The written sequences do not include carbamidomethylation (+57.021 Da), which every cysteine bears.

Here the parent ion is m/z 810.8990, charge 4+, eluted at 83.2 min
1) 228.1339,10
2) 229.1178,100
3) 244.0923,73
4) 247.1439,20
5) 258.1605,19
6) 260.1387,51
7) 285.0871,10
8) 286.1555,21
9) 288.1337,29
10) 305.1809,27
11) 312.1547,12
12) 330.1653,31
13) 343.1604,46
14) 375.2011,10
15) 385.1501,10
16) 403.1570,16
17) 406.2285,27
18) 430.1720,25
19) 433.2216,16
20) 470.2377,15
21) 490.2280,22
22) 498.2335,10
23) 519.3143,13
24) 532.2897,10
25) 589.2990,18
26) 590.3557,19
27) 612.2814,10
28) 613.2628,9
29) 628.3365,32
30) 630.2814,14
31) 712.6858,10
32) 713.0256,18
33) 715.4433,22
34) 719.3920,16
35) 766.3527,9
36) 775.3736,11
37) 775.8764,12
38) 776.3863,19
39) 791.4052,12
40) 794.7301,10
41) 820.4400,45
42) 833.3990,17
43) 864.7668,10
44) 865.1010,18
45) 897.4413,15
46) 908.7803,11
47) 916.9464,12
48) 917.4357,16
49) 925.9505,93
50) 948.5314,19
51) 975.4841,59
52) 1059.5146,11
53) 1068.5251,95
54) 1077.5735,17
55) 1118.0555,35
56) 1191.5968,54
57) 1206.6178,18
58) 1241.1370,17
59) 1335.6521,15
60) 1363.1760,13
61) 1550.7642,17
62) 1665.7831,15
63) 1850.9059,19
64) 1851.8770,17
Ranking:
  LDTWDQVFVWVGKDSQEEEKTEALTSAK picked at isotope +1 (0.90)
Calculated mass: 3238.5670 Da
Backbone bonds with an ion: 22 of 27
Order taken from the database: L1-D2, D5-Q6, S15-Q16, S26-K28
Annotated peaks: {"229.1178": "b2", "1068.5251": "y19^2+", "925.9505": "y17^2+", "244.0923": "internal-DQ", "975.4841": "y18^2+", "1191.5968": "y21^2+", "260.1387": "internal-TW-CO", "343.1604": "internal-DQV", "820.4400": "y8", "1118.0555": "y20^2+", "330.1653": "b3", "288.1337": "internal-TW", "406.2285": "y4", "305.1809": "y3", "430.1720": "internal-WDQ", "490.2280": "internal-DQVF", "286.1555": "internal-VW", "247.1439": "internal-VF", "258.1605": "internal-VW-CO", "948.5314": "y9", "1850.9059": "y17", "590.3557": "y6", "1206.6178": "y11", "713.0256": "y19^3+ M+1", "1077.5735": "y10", "833.3990": "y15^2+", "1241.1370": "y22^2+", "1550.7642": "y14", "403.1570": "internal-DTW", "433.2216": "internal-FVW", "917.4357": "y17-NH3^2+", "719.3920": "y7", "897.4413": "y16^2+", "1665.7831": "y15", "1335.6521": "y12", "519.3143": "y5", "312.1547": "b3-H2O", "775.8764": "y14^2+", "916.9464": "y17-H2O^2+", "1059.5146": "y19-H2O^2+", "908.7803": "y24^3+", "712.6858": "y19^3+", "498.2335": "b4-H2O", "385.1501": "internal-DTW-H2O", "794.7301": "y21^3+", "532.2897": "internal-VFVW", "228.1339": "internal-QV", "375.2011": "internal-QVF", "613.2628": "b5-H2O"}

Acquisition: The analysed material came from Homo sapiens. Experimental condition: clinical group: rheumatoid arthritis; material: CD8+ T cells; method: LC-MS/MS Q Exactive. Ions fragmented via HCD.